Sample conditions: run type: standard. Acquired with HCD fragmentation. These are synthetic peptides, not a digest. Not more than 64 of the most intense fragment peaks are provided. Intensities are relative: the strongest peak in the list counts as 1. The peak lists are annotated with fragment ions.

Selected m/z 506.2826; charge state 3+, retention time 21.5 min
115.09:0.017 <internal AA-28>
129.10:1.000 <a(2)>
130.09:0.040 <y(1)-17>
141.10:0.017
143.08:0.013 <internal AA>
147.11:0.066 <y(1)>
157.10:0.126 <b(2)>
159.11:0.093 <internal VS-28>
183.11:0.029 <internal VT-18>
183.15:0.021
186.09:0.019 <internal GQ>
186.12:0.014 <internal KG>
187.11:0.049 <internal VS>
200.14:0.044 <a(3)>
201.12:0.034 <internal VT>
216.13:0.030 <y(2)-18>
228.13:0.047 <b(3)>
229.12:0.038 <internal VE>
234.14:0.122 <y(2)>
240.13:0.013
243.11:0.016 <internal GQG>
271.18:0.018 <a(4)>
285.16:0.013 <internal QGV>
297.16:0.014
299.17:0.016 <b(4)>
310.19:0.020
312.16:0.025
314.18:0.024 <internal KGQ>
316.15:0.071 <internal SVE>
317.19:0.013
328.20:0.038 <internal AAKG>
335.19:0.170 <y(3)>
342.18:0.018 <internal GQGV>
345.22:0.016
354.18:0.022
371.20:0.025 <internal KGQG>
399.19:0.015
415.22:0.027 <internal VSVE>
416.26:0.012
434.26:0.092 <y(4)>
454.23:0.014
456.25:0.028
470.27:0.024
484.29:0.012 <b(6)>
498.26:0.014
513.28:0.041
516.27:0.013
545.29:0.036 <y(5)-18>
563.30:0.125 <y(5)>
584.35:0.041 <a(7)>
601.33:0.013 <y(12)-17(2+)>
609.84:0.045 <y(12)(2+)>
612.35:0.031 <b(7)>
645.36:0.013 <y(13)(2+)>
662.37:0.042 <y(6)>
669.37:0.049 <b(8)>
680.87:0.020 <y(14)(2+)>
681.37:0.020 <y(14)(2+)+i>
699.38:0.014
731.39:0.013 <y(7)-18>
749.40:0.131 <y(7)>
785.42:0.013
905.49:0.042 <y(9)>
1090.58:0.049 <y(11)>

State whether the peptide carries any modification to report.
None to report.

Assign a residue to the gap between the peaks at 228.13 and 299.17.
The gap equals 71.04 and corresponds to alanine (A), which has a residue mass of 71.04.

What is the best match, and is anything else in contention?
GVAAKGQGVSVEVTSK
Posterior probability: 99%